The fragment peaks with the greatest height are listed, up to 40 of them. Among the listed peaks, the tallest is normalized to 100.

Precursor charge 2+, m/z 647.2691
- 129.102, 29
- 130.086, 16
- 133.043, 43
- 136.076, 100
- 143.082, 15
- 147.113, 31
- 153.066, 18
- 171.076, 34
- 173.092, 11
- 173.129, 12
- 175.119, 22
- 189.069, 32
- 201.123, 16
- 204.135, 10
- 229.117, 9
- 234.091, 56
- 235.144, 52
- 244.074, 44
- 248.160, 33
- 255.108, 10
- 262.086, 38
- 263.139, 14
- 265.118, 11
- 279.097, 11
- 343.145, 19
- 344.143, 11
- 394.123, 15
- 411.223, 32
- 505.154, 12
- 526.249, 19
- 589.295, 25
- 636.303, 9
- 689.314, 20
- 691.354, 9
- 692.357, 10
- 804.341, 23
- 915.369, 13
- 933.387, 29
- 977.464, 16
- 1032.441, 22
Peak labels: 147.113: y1 +K; 248.160: y2 +T; 411.223: y3 +Y; 526.249: y4 +D; 689.314: y5 +Y; 804.341: y6 +D; 933.387: y7 +E; 262.086: b2 +C[Carbamidomethyl]T; 129.102: y1-H2O; 130.086: y1-NH3; 915.369: y7-H2O; 244.074: b2-H2O; 343.145: b3-H2O; 133.043: a1; 234.091: a2; 173.129: internal TV-CO; 201.123: internal TV; 229.117: internal VE; 265.118: internal YT; 279.097: internal DY; 344.143: internal VED; 394.123: internal DYD; 136.076: imm Y
Interpretation: C[Carbamidomethyl]TVEDYDYTK, 0.99
Formula: C55H80N12O22S
Calculated mass: 1292.5231 Da
Mass error: +0.4 ppm
Backbone bonds with an ion: 8 of 9
Precursor neutral mass: 1292.524 Da

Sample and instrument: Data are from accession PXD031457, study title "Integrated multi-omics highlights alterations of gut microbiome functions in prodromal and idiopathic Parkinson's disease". Sample conditions: organism: human gut metagenome; material: feces. The proteins underwent trypsin digestion. Source instrument: Q Exactive HF.